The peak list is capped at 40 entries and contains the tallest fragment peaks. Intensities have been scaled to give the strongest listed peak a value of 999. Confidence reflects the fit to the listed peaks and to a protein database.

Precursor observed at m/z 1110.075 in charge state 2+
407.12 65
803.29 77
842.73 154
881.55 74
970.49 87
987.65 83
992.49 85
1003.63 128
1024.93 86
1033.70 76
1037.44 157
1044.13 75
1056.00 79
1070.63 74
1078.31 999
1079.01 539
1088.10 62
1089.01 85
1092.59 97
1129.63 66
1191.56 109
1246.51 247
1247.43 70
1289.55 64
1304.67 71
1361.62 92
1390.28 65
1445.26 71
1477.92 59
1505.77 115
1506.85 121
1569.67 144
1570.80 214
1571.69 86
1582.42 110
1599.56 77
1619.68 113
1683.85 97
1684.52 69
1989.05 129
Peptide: TASIYNPIIYIM(ox)MNKQFR 40% or TASIYNPIIYIMM(ox)NKQFR 20%
Observed mass: 2218.135 Da
Explained peaks (best match):
y13(2+) 842.73
y7 970.49
y9 1246.51
y9 iso1 1247.43
y12 1569.67
y13 1683.85

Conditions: The origin of the sample is Rattus norvegicus. Sample details: strain: Brown Norway; material: retina. The peptides come from proteins digested with trypsin. The instrument in this experiment was LTQ Orbitrap Velos. Fragments were measured at unit resolution, so match them within 0.5 m/z.